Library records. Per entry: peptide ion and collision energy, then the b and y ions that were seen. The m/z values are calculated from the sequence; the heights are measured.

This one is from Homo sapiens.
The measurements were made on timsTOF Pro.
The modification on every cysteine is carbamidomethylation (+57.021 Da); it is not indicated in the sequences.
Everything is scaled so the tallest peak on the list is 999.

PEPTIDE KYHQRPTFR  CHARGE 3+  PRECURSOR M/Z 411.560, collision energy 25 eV
<pre>
(260.648,229) "y4^2"
(292.166,270) "b2"
(322.187,215) "y2"
(338.698,348) "y5^2"
(402.727,692) "y6^2"
(423.235,362) "y3"
(471.257,926) "y7^2"
(520.288,532) "y4"
(529.780,101) "b8^2"
(552.789,999) "y8^2"
(557.283,119) "b4"
(676.389,96) "y5"
(804.448,266) "y6"
</pre>

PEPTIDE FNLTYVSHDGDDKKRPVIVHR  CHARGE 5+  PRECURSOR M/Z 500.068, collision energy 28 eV
<pre>
(262.119,325) "b2"
(312.178,608) "y2"
(360.729,350) "y6^2"
(411.246,891) "y3"
(481.740,799) "b8^2"
(502.827,250) "y8^2"
(524.330,483) "y4"
(566.875,682) "y9^2"
(623.399,225) "y5"
(624.388,358) "y10^2"
(681.902,416) "y11^2"
(710.413,624) "y12^2"
(720.452,558) "y6"
(767.926,999) "y13^2"
(836.456,400) "y14^2"
(876.553,92) "y7"
(879.972,391) "y15^2"
(929.506,616) "y16^2"
(1132.743,549) "y9"
</pre>

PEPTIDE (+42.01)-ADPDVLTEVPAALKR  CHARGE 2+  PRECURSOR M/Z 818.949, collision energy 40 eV
<pre>
(303.214,546) "y2"
(416.298,205) "y3"
(441.162,888) "b4"
(487.335,487) "y4"
(540.230,828) "b5"
(558.372,188) "y5"
(653.314,555) "b6"
(655.425,999) "y6"
(754.362,359) "b7"
(754.493,213) "y7"
(883.404,658) "b8"
(883.536,265) "y8"
(982.473,359) "b9"
(984.584,222) "y9"
(1097.668,222) "y10"
(1196.736,85) "y11"
</pre>

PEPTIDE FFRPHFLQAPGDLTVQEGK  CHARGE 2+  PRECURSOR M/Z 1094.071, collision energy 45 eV
<pre>
(204.134,999) "y2"
(295.144,309) "b2"
(451.245,274) "b3"
(461.235,559) "y4"
(548.298,250) "b4"
(560.304,285) "y5"
(661.352,464) "y6"
(774.436,119) "y7"
(832.425,500) "b6"
(946.484,274) "y9"
(1043.537,274) "y10"
(1073.568,369) "b8"
(1114.574,404) "y11"
(1144.605,452) "b9"
</pre>

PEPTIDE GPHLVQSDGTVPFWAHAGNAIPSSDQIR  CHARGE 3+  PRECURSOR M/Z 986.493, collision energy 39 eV
<pre>
(405.224,293) "b4"
(416.262,727) "y3"
(504.293,261) "b5"
(802.405,717) "y7"
(865.426,228) "b16^2"
(900.944,109) "b17^2"
(933.966,119) "y17^2"
(986.477,586) "b19^2"
(986.527,999) "y9"
(1091.548,500) "b11"
(1120.048,348) "y21^2"
(1227.594,532) "y23^2"
(1228.628,803) "y12"
</pre>

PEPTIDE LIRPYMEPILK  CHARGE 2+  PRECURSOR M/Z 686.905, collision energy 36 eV
<pre>
(227.175,999) "b2"
(260.197,350) "y2"
(383.277,300) "b3"
(470.334,337) "y4"
(480.329,300) "b4"
(643.393,437) "b5"
(774.433,462) "b6"
(903.476,887) "b7"
(990.533,137) "y8"
(1113.613,612) "b9"
</pre>

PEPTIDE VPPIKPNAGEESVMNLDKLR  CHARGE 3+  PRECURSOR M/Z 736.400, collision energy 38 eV
<pre>
(416.298,447) "y3"
(445.250,901) "y7^2"
(531.325,463) "y4"
(610.320,292) "b12^2"
(644.409,536) "y5"
(758.452,171) "y6"
(836.920,999) "y15^2"
(889.492,520) "y7"
(957.509,268) "y17^2"
(988.561,81) "y8"
(1006.036,89) "y18^2"
(1075.593,81) "y9"
</pre>